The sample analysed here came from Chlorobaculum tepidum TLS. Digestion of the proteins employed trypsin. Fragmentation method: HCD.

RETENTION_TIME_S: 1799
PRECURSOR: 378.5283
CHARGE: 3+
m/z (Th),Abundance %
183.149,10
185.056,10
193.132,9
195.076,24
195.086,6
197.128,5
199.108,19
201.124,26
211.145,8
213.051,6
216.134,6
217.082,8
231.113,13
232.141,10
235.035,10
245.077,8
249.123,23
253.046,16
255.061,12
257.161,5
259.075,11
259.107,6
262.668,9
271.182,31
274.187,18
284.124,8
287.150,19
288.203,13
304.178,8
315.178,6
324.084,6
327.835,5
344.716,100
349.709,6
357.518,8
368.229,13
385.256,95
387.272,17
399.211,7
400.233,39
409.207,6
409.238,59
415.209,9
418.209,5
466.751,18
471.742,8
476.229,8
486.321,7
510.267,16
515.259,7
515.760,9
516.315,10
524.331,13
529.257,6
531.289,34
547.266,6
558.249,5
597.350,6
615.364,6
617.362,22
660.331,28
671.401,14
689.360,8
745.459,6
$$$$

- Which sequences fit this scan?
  {"NSDEFRPIR": "99%"}

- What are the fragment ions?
  int(PI-28) = 183.15, b2-17 = 185.06, y3^2 = 193.13, int(PI) = 211.15, int(DE-28) = 217.08, int(DE) = 245.08, y4-17^2 = 262.67, y4^2 = 271.18, y2 = 288.20, int(FR) = 304.18, y5^2 = 344.72, y3-17 = 368.23, y3 = 385.26, y6-18^2 = 400.23, y6^2 = 409.24, y7^2 = 466.75, y8^2 = 510.27, y4-17 = 524.33, y5-17 = 671.40

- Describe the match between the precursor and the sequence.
  The deviation from the calculated m/z of 378.5281 is +0.5 ppm.

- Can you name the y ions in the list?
  y2, y3, y4, y5, y6, y7 and y8.